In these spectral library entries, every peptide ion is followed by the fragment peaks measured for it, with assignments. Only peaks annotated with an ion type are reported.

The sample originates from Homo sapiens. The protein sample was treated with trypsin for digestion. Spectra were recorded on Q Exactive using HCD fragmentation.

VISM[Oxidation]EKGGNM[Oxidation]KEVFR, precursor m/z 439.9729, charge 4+
102.055 (162)[imm E] 120.081 (151)[imm F] 175.119 (357)[y1] 185.165 (1000)[a2] 213.159 (124)[b2] 322.187 (163)[y2] 357.212 (140)[int(KEV)] 421.255 (470)[y3] 486.567 (120)[y12 3+] 495.262 (307)[y9-CH4SO 2+]
515.576 (502)[y13 3+] 527.259 (243)[y9 2+] 550.297 (898)[y4] 559.308 (190)[y10-CH4SO 2+] 591.307 (240)[y10 2+] 623.829 (276)[y11-CH4SO 2+] 646.823 (129)[y11-H2O 2+] 647.321 (153)[y11-NH3 2+] 655.828 (320)[y11 2+] 678.391 (348)[y5]
740.862 (514)[y13-CH4SO 2+] 772.862 (202)[y13 2+] 989.514 (172)[y9-CH4SO] 1053.514 (123)[y9]
Reliability: 99%

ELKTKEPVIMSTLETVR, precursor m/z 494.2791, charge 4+
102.055 (189)[a1] 104.053 (146)[imm M] 158.092 (44)[y1-NH3] 169.133 (215)[int(PV-CO)] 173.128 (66)[int(TV-CO)] 175.119 (328)[y1] 197.128 (231)[int(PV)] 201.124 (49)[int(TV)] 215.139 (146)[a2] 217.137 (81)[int(IM-CO)]
243.134 (66)[b2] 245.132 (40)[int(IM)] 257.160 (43)[y2-NH3] 274.187 (110)[y2] 310.212 (56)[int(PVI)] 356.205 (32)[b6-H2O 2+] 375.235 (509)[y3] 454.266 (91)[b4-H2O] 486.266 (275)[y4-H2O] 504.277 (1000)[y4]
510.808 (97)[b9-H2O 2+] 576.326 (37)[b10-H2O 2+] 585.332 (33)[b10 2+] 599.351 (54)[y5-H2O] 617.360 (194)[y5] 711.399 (62)[b6-H2O] 718.408 (30)[y6] 729.412 (30)[b6] 805.438 (34)[y7] 907.524 (39)[b8-H2O]
925.530 (37)[b8] 1020.604 (30)[b9-H2O] 1038.613 (37)[b9]
Reliability: 99%

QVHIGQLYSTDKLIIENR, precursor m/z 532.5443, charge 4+
101.071 (110)[a1] 102.055 (129)[imm E] 110.071 (166)[imm H] 136.075 (1000)[imm Y] 175.119 (124)[y1] 237.134 (165)[int(VH)] 244.129 (153)[int(DK)] 289.161 (275)[y2] 323.176 (109)[b6-H2O 2+] 332.181 (64)[b6 2+]
347.182 (120)[b3-H2O] 348.166 (166)[b3-NH3] 365.193 (140)[b3] 418.204 (274)[y3] 443.279 (90)[y7 2+] 458.258 (62)[int(TDKL)] 461.249 (89)[b4-NH3] 478.276 (69)[b4] 517.289 (69)[b5-H2O] 518.270 (95)[b5-NH3]
535.297 (174)[b5] 551.316 (104)[y9 2+] 585.827 (59)[y10-H2O 2+] 594.831 (496)[y10 2+] 644.371 (764)[y5] 646.329 (303)[b6-NH3] 663.356 (389)[b6] 676.363 (296)[y11 2+] 732.906 (60)[y12 2+] 733.401 (61)[y12 2+ isotope]
757.455 (569)[y6] 759.409 (136)[b7-NH3] 776.439 (252)[b7] 885.549 (127)[y7] 1000.576 (124)[y8] 1101.623 (60)[y9] 1188.656 (61)[y10]
Reliability: 99%

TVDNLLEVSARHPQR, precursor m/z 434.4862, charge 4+
101.071 (85)[imm Q] 102.055 (63)[imm E] 110.071 (33)[imm H] 173.128 (679)[a2] 175.119 (164)[y1] 183.113 (44)[b2-H2O] 200.619 (35)[y3 2+] 201.123 (170)[b2] 202.082 (49)[int(DN-CO)] 230.077 (294)[int(DN)]
243.133 (37)[int(LE)] 298.139 (93)[b3-H2O] 316.150 (34)[b3] 329.145 (31)[int(VDN)] 343.160 (74)[int(DNL)] 382.716 (34)[y6 2+] 383.200 (27)[y3-NH3] 400.229 (118)[y3] 417.719 (49)[y7-NH3 2+] 426.232 (258)[y7 2+]
430.193 (75)[b4] 467.253 (35)[y8-NH3 2+] 475.767 (462)[y8 2+] 525.268 (30)[b5-H2O] 526.247 (30)[b5-NH3] 531.282 (160)[y9-H2O 2+] 537.288 (96)[y4] 540.287 (1000)[y9 2+] 543.277 (114)[b5] 588.319 (40)[y10-NH3 2+]
596.829 (648)[y10 2+] 653.371 (246)[y11 2+] 710.393 (53)[y12 2+] 759.395 (27)[y13-NH3 2+] 767.906 (64)[y13 2+] 834.430 (60)[y7-NH3]
Reliability: 99%

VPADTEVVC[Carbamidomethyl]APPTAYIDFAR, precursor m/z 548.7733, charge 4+
102.055 (78)[imm E] 120.081 (217)[imm F] 133.043 (249)[imm C(cam)] 136.075 (682)[imm Y] 141.102 (82)[int(PA-CO)] 169.097 (129)[int(PA)] 175.119 (187)[y1] 204.080 (164)[int(C[Carbamidomethyl]A-CO)] 207.112 (50)[int(AY-CO)] 229.129 (52)[y2-NH3]
232.074 (70)[int(C[Carbamidomethyl]A)] 235.107 (61)[int(AY)] 246.156 (83)[y2] 268.165 (73)[b3] 278.149 (376)[int(PPT-H2O)] 284.124 (160)[int(PAD)] 296.160 (152)[int(PPT)] 367.197 (114)[int(APPT)] 383.191 (53)[b4] 385.171 (52)[int(PADT)]
393.224 (568)[y3] 508.250 (1000)[y4] 514.214 (256)[int(PADTE)] 527.270 (154)[y9 2+] 530.261 (99)[int(PPTAY)] 566.791 (137)[y10-H2O 2+] 575.797 (797)[y10 2+] 585.287 (93)[a6] 595.270 (145)[b6-H2O] 613.281 (684)[b6]
621.334 (496)[y5] 684.356 (116)[a7] 694.338 (96)[b7-H2O] 712.349 (703)[b7] 784.396 (311)[y6] 811.416 (152)[b8] 855.435 (208)[y7] 956.481 (218)[y8] 971.450 (64)[b9] 1042.484 (303)[b10]
1053.533 (398)[y9] 1150.585 (225)[y10]
Reliability: 99%